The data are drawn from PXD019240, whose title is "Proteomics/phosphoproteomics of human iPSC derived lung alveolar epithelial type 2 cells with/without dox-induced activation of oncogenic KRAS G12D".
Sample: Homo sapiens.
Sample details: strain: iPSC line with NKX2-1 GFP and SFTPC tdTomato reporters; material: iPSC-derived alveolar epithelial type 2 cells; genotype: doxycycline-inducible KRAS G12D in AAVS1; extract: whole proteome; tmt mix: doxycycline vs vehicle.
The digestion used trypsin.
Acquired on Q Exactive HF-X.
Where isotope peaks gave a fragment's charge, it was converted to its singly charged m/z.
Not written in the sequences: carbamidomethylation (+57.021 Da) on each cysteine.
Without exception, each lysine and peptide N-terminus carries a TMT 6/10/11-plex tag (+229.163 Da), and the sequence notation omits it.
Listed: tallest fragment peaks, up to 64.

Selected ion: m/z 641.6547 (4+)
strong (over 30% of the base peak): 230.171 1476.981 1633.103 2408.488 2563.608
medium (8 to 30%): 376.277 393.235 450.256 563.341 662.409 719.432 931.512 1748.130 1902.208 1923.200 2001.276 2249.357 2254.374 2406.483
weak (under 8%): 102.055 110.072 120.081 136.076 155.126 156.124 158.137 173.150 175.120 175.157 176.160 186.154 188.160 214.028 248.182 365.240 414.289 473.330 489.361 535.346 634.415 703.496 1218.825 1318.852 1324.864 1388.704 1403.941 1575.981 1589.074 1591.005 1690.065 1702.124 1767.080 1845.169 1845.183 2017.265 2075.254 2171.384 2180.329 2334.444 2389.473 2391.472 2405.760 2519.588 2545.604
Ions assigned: 136.076 -> Y immonium, 230.171 -> tag ion, 365.240 -> a(1), 376.277 -> y(1), 393.235 -> b(1), 450.256 -> b(2), 489.361 -> y(2), 535.346 -> a(3), 563.341 -> b(3), 634.415 -> a(4), 662.409 -> b(4), 703.496 -> y(4), 719.432 -> b(5), 931.512 -> b(7), 1218.825 -> y(7), 1633.103 -> y(9), 1748.130 -> y(10), 1845.183 -> y(11), 1902.208 -> y(12), 2001.276 -> y(13), 2075.254 -> b(14), 2171.384 -> y(15), 2563.608 -> p
Candidates:
#1 YGLVGPN[Deamidated]GKGKTTLLK | 0.98
Modifications: deamidation on N7
Calculated monoisotopic mass: 2562.5920 Da
Precursor mass error: -0.9 ppm
Explained intensity: 60%
Backbone bonds with an ion: 11 of 15
Organism: Homo sapiens
Order taken from the database: G8-K9, G10-T12, T13-L14